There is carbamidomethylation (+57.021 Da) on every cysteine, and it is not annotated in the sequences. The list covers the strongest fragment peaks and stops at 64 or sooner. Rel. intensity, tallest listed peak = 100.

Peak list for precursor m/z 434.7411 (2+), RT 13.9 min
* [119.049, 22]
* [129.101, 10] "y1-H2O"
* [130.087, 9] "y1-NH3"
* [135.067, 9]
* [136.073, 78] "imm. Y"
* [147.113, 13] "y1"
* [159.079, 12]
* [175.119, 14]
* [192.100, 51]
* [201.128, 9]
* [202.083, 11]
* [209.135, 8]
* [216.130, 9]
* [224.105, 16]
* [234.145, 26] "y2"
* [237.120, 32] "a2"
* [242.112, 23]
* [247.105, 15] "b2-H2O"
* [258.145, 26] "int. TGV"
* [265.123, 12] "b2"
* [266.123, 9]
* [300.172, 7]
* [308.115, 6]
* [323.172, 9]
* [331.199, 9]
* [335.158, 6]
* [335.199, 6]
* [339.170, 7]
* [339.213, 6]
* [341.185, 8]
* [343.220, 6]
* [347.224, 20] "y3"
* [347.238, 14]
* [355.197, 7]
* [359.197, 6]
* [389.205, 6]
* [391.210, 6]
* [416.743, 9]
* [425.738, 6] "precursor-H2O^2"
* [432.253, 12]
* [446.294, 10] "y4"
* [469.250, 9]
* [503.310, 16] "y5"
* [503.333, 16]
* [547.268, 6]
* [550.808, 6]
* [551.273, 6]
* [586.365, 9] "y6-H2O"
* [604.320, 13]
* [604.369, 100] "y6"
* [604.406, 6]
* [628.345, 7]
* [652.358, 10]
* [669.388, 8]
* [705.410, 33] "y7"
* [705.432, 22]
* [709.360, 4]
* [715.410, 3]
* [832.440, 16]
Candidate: YTTGVLSK (near certain)
Molecular formula: C39H65N9O13; Bond coverage: 7 of 7; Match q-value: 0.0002; Residues the ladder does not order: none

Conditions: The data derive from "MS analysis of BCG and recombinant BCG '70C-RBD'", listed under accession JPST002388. The sample: organism: Mycobacterium bovis BCG; medium: Sauton medium; extract: SDS-PAGE gel band, in-gel trypsin digest. Cleaved with trypsin. The measurements were made on TripleTOF 5600.